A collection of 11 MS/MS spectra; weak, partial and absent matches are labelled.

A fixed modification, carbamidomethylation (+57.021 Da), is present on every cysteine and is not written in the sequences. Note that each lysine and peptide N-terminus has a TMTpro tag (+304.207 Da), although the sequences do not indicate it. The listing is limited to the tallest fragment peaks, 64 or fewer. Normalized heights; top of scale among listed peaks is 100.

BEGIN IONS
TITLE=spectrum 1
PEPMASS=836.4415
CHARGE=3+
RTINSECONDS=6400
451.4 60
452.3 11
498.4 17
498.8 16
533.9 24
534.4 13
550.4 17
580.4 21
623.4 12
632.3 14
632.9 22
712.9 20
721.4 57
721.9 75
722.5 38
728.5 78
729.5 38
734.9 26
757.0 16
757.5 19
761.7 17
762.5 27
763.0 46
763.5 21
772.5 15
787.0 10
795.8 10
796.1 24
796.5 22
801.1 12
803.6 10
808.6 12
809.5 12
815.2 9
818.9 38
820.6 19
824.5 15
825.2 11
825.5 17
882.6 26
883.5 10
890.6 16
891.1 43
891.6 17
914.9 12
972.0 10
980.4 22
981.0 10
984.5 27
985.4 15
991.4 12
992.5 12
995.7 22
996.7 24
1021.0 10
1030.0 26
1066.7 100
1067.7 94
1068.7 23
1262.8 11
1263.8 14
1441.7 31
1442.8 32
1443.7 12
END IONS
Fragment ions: 451.4 (y1 +K); 580.4 (y2 +E); 824.5 (y4 +DE); 984.5 (y5 +C); 1441.7 (y9); 721.4 (y9++); 757.0 (y10++ +A); 890.6 (y13++ +PGL); 728.5 (b3 +FYL); 825.5 (b4 +P); 882.6 (b5 +G); 995.7 (b6 +L); 1066.7 (b7 +A); 1262.8 (b9 +PV); 762.5 (b11++ +NF); 729.5 (b3 13C); 883.5 (b5 13C); 985.4 (y5 13C); 1442.8 (y9 13C)
Best hit: FYLPGLAPVNFCDEEK
P(correct): 99%
PTMs: only the fixed ones
Bond coverage: 10 of 15
Neutral mass: 2506.303 Da

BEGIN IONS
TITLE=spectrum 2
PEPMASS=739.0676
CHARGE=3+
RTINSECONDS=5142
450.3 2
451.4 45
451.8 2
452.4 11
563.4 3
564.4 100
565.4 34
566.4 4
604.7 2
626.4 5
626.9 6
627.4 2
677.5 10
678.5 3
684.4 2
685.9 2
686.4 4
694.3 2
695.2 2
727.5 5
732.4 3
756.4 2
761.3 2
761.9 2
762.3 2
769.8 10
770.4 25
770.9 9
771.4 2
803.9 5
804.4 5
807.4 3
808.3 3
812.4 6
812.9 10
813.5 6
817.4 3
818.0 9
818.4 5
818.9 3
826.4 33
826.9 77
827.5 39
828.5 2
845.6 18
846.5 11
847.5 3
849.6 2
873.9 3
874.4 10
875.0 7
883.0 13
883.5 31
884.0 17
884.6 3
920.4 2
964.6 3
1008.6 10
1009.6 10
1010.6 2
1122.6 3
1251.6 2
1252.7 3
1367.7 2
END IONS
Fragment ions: 451.4 (y1 +K); 564.4 (y2 +I); 677.5 (y3 +I); 849.6 (y5 +N(+0.98)G); 964.6 (y6 +D); 732.4 (b4); 845.6 (b5 +I); 1008.6 (b6 +Y); 1122.6 (b7 +N); 1251.6 (b8 +E); 626.4 (b8++); 769.8 (b11++ +DN(+0.98)G); 826.4 (b12++ +I); 883.0 (b13++ +I); 827.5 (b5-H2O); 874.4 (b13-H2O++ or b13-NH3++); 565.4 (y2 13C); 678.5 (y3 13C); 828.5 (b5-H2O 13C); 846.5 (b5 13C)
Best hit: GPCIIYNEDN(+0.98)GIIK
P(correct): 95%
PTMs: deamidation on N10
Bond coverage: 9 of 13
Neutral mass: 2214.181 Da

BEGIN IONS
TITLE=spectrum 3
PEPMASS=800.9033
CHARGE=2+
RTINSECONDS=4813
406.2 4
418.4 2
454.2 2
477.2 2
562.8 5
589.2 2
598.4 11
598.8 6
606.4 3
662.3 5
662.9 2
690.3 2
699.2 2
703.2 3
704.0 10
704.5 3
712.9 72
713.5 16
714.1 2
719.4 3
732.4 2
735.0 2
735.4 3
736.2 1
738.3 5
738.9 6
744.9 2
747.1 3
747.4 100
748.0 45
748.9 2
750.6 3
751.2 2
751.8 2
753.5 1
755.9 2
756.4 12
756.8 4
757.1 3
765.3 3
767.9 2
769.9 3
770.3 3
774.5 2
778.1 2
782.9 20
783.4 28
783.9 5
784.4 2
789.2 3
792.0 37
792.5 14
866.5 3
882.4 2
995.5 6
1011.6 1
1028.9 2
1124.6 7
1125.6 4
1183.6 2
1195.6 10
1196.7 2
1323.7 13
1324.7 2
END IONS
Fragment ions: 406.2 (y4); 477.2 (y5 +A); 606.4 (y6 +E); 735.4 (y7 +E); 418.4 (b1 +L); 719.4 (b4 +TAE); 866.5 (b5 +F); 995.5 (b6 +E); 1124.6 (b7 +E); 1195.6 (b8 +A); 1323.7 (b9 +Q); 792.0 (parent-H2O++); 736.2 (y7 13C); 1125.6 (b7 13C); 1196.7 (b8 13C); 1324.7 (b9 13C)
Best hit: LTAEFEEAQTSA
P(correct): 99%
PTMs: only the fixed ones
Bond coverage: 7 of 11
Neutral mass: 1599.792 Da

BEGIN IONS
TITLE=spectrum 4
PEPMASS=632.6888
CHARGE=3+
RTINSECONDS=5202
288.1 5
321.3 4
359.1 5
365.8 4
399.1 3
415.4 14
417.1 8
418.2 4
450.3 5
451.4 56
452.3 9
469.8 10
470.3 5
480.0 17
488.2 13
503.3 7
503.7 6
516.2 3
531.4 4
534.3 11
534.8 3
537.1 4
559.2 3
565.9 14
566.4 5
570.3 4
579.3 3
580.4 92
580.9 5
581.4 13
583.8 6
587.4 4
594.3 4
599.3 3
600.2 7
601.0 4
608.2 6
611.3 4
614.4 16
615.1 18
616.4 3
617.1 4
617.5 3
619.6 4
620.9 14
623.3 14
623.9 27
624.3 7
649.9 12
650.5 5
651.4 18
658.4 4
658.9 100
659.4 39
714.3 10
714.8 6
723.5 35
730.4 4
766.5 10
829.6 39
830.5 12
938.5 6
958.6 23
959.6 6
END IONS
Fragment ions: 451.4 (y1 +K); 580.4 (y2 +E); 651.4 (y3 +A); 766.5 (y4 +D); 938.5 (y6 +N(+0.98)G); 469.8 (y6++); 534.3 (y7++ +E); 531.4 (b2 +LL); 659.4 (b3 +Q); 730.4 (b4 +A); 829.6 (b5 +V); 415.4 (b5++); 958.6 (b6 +E); 480.0 (b6++); 565.9 (b8++ +N(+0.98)G); 623.3 (b9++ +D); 658.9 (b10++ +A); 723.5 (b11++ +E); 614.4 (b9-H2O++); 649.9 (b10-H2O++); 714.3 (b11-H2O++); 452.3 (y1 13C); 830.5 (b5 13C); 959.6 (b6 13C)
Best hit: LLQAVEN(+0.98)GDAEK
P(correct): 95%
PTMs: deamidation on N7
Bond coverage: 9 of 11
Neutral mass: 1895.045 Da

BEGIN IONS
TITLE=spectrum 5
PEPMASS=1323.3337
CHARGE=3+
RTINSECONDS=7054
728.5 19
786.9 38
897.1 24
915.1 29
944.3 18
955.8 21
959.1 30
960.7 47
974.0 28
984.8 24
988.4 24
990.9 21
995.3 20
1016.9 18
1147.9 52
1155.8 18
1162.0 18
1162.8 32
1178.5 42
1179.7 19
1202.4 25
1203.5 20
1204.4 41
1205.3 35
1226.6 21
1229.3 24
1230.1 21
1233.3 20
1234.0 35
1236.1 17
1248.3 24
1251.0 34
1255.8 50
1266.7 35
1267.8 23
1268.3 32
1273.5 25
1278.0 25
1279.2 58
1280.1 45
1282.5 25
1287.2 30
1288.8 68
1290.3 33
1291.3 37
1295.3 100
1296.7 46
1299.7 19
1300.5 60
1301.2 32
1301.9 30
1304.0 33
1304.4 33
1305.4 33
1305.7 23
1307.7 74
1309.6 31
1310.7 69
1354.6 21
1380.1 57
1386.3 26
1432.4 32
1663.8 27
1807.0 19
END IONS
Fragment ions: 988.4 (y10); 1204.4 (y12 +ES); 1307.7 (b23++); 1233.3 (b22-H2O++); 1205.3 (y12 13C)
Best hit: MSQGILSPPAGLLSDDDVVVSPMFESTAADLGSVVR isolated at M+3
P(correct): 35%
Runners-up: MSQ(+0.98)GILSPPAGLLSDDDVVVSPMFESTAADLGSVVR isolated at M+2, probability 25%; M(+15.99)DGEATSPLPRTRSGPLPSSSGSSSSSSQLSVATLGR, probability 15%
Neutral mass: 3966.979 Da (M+3 peak)

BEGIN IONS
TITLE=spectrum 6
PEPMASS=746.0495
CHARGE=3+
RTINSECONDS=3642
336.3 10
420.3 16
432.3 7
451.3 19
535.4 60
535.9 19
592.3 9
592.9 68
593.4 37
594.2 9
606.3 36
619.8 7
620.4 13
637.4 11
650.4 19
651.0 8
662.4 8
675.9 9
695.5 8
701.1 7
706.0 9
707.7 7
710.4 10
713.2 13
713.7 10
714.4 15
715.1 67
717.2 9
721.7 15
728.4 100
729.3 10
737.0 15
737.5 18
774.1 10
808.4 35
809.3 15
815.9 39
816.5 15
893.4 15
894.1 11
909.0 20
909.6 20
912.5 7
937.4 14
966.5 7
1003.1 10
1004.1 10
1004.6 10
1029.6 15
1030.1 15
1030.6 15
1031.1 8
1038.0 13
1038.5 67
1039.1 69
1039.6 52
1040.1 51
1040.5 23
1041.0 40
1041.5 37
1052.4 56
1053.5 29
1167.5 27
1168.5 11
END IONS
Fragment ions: 451.3 (y1 +K); 637.4 (y3 +GE); 535.4 (y4++ +K); 592.9 (y5++ +D); 650.4 (y6++ +N(+0.98)); 715.1 (y7++ +E); 815.9 (y9++ +SD); 909.0 (y11++ +AD); 420.3 (b1 +D); 606.3 (b3 +AD); 808.4 (b5 +SD); 937.4 (b6 +E); 1052.4 (b7 +N(+0.98)); 1167.5 (b8 +D); 893.4 (b11++ +KGE); 620.4 (y3-NH3); 706.0 (y7-H2O++); 809.3 (b5 13C); 1053.5 (b7 13C); 1168.5 (b8 13C)
Best hit: DADSDEN(+0.98)DKGEK
P(correct): 98%
PTMs: deamidation on N7
Bond coverage: 8 of 11
Neutral mass: 2235.127 Da

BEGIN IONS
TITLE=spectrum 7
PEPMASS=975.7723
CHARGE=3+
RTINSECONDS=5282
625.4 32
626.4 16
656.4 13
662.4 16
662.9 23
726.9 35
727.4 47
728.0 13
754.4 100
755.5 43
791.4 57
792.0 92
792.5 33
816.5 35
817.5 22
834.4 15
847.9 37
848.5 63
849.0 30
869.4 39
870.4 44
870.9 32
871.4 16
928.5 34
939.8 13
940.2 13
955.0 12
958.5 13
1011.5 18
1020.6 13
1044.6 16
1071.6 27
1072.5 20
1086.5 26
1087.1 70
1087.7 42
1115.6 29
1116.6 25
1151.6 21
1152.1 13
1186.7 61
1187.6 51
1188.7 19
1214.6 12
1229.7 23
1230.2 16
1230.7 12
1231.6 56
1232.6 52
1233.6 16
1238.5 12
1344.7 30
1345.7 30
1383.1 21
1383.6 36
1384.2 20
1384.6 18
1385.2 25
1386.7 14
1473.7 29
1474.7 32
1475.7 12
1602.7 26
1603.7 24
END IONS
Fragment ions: 625.4 (y5); 754.4 (y6 +E); 869.4 (y7 +N(+0.98)); 1071.6 (y9 +TT); 1231.6 (y10 +C); 1344.7 (y11 +I); 1473.7 (y12 +E); 1602.7 (y13 +E); 870.4 (y14++ +H); 656.4 (b3 +FGF); 816.5 (b4 +C); 1044.6 (b6 +PM); 1115.6 (b7 +A); 1186.7 (b8 +A); 662.4 (b9++ +H); 726.9 (b10++ +E); 791.4 (b11++ +E); 847.9 (b12++ +I); 1086.5 (b16++); 1214.6 (y10-NH3); 626.4 (y5 13C); 755.5 (y6 13C); 817.5 (b4 13C); 1072.5 (y9 13C); 1116.6 (b7 13C); 1187.6 (b8 13C); 1232.6 (y10 13C); 1345.7 (y11 13C); 1474.7 (y12 13C); 1603.7 (y13 13C)
Best hit: FGFCPMAAHEEICTTN(+0.98)EGVMYR
P(correct): 98%
PTMs: deamidation on N16
Bond coverage: 13 of 21
Neutral mass: 2924.295 Da

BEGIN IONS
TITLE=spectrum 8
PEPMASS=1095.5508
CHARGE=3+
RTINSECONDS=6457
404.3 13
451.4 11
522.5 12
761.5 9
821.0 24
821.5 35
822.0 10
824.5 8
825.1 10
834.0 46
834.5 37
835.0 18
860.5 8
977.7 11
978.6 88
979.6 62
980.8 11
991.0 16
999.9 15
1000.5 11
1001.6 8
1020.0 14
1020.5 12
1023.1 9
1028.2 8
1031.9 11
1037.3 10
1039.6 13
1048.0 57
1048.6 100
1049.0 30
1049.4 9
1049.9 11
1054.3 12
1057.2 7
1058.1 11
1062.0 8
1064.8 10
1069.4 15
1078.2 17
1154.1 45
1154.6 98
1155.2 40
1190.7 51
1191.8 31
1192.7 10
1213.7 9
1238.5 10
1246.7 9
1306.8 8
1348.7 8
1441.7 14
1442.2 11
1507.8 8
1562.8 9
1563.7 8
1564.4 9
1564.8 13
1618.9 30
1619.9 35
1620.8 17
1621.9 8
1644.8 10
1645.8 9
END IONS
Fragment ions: no ion series assigned
Best hit: not identified
Neutral mass: 3283.631 Da

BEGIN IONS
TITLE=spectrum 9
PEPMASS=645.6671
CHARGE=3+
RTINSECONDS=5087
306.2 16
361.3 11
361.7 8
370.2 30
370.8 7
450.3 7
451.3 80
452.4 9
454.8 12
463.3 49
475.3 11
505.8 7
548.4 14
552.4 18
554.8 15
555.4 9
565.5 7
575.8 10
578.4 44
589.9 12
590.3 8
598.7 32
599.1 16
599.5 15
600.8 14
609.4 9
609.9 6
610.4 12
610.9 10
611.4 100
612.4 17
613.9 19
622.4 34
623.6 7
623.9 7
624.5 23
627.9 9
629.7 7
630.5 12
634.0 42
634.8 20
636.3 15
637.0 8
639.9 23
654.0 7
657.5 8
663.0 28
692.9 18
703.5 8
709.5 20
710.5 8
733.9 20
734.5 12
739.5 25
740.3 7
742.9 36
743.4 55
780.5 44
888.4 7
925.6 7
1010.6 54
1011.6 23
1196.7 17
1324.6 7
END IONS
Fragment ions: 451.3 (y1 +K); 611.4 (y2 +C); 306.2 (y2++); 739.5 (y3 +Q); 370.2 (y3++); 925.6 (y4 +W); 463.3 (y4++); 578.4 (y6++ +N(+0.98)D); 613.9 (y7++ +A); 657.5 (y8++ +S); 475.3 (b2 +GL); 622.4 (b3 +F); 709.5 (b4 +S); 780.5 (b5 +A); 1010.6 (b7 +N(+0.98)D); 505.8 (b7++); 1196.7 (b8 +W); 598.7 (b8++); 1324.6 (b9 +Q); 663.0 (b9++); 742.9 (b10++ +C); 589.9 (b8-H2O++); 654.0 (b9-H2O++); 733.9 (b10-H2O++); 639.9 (parent-H2O+++); 452.4 (y1 13C); 612.4 (y2 13C); 623.6 (b3 13C); 710.5 (b4 13C); 1011.6 (b7 13C)
Best hit: GLFSAN(+0.98)DWQCK
P(correct): 95%
PTMs: deamidation on N6
Bond coverage: 8 of 10
Neutral mass: 1933.979 Da

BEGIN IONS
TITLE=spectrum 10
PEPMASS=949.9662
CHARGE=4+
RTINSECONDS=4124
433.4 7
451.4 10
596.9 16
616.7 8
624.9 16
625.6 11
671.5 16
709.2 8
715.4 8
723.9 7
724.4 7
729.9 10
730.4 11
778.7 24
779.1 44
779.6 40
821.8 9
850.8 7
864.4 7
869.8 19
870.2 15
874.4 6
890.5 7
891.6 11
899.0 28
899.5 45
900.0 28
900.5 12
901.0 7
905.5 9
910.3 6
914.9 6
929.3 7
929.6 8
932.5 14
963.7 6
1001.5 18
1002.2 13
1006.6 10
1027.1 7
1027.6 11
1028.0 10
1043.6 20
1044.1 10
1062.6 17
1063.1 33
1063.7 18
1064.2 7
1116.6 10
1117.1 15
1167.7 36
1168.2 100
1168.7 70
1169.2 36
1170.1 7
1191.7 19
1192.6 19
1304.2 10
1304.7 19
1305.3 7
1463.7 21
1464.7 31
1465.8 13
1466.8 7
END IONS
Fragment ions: 451.4 (y1 +K); 671.5 (y3 +GY); 729.9 (y11++); 899.0 (y14++ +PLQ); 1027.1 (y16++ +QQ); 1062.6 (y17++ +A); 1167.7 (y19++ +PI); 779.1 (y19+++); 821.8 (y20+++ +Q); 869.8 (y22+++ +GS); 891.6 (b5); 1191.7 (b7 +NW); 1463.7 (b10 +GSQ); 874.4 (b5-NH3)
Best hit: QTNN(+0.98)QNWGSQPIAQQPLQGGDHSGNYGYK
P(correct): 25%
Runners-up: QTN(+0.98)NQNWGSQPIAQQPLQGGDHSGNYGYK, probability 25%; QTNNQN(+0.98)WGSQPIAQQPLQGGDHSGNYGYK, probability 20%; QTNNQNWGSQPIAQQPLQGGDHSGN(+0.98)YGYK, probability 10%
Neutral mass: 3795.836 Da

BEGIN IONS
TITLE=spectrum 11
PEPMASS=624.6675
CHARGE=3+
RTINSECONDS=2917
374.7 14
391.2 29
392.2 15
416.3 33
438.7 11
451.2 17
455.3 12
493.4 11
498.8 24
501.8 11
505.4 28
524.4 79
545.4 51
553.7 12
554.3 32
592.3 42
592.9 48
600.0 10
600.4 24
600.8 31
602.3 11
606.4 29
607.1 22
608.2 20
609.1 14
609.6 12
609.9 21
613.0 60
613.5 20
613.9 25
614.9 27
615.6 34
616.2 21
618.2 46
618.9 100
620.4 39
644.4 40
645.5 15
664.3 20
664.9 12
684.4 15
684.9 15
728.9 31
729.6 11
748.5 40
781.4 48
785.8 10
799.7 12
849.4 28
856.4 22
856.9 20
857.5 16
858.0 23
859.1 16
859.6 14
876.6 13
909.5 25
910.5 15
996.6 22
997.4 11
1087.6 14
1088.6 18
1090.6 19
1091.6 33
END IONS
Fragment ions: 416.3 (y3 +LQR); 545.4 (y4 +E); 644.4 (y5 +V); 781.4 (y6 +H); 391.2 (y6++); 909.5 (y8 +GA); 455.3 (y8++); 996.6 (y9 +S); 498.8 (y9++); 684.4 (y12++ +N(+0.98)QQ); 505.4 (b2 +SI); 620.4 (b3 +N(+0.98)); 748.5 (b4 +Q); 876.6 (b5 +Q); 1091.6 (b8 +SGA); 614.9 (b9++ +H); 664.3 (b10++ +V); 728.9 (b11++ +E); 849.4 (b13++ +LQ); 592.3 (a3); 618.9 (parent-H2O+++); 645.5 (y5 13C); 910.5 (y8 13C); 997.4 (y9 13C)
Best hit: SIN(+0.98)QQSGAHVELQR
P(correct): 90%
Runners-up: SINQ(+0.98)QSGAHVELQR, probability 5%
PTMs: deamidation on N3
Bond coverage: 10 of 13
Neutral mass: 1870.981 Da

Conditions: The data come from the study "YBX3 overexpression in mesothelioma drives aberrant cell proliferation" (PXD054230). Sample organism: Homo sapiens. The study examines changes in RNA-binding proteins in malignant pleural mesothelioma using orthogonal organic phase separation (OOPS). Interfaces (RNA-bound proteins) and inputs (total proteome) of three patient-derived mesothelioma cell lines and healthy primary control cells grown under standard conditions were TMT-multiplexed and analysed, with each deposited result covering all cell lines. Recorded for this sample: material: cultured cells; extract: OOPS interface (RNA-bound proteins); mixed conditions: mesothelioma patient-derived cell lines 7T, 8T, 13T and healthy primary control cells. The enzyme used for digestion was trypsin. The instrument was Orbitrap Fusion Lumos, and the fragmentation method was CID. Expect fragment mass errors of up to 0.5 m/z.